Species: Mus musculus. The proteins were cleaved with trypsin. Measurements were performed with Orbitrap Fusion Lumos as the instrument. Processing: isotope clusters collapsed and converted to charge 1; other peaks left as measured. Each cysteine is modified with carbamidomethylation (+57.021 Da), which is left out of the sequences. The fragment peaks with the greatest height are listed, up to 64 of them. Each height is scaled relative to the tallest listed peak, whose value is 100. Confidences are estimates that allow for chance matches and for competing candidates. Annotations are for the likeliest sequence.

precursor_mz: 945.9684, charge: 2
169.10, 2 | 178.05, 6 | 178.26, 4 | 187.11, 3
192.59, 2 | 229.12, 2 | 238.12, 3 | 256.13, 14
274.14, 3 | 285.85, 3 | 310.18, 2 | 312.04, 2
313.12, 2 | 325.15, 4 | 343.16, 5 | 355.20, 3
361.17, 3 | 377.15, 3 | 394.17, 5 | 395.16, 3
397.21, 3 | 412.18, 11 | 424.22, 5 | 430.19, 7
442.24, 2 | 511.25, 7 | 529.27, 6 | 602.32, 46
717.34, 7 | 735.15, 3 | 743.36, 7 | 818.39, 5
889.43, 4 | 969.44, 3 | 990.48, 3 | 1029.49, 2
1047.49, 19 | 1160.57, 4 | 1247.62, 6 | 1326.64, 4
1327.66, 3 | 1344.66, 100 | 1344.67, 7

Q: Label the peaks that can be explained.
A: int. SV-H2O (169.10), int. SV (187.11), b3-H2O (256.13), b3 (274.14), b4-H2O (343.16), int. PSLG (355.20), b4 (361.17), b5-H2O (430.19), b6-H2O (529.27), y6 (602.32), y7 (717.34), y8 (818.39), y9 (889.43), y10 (990.48), y11-H2O (1029.49), y11 (1047.49), y13 (1247.62), y14 (1344.66)

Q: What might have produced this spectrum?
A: {"SSVSSVPSLGTATDPEASAK": 0.99}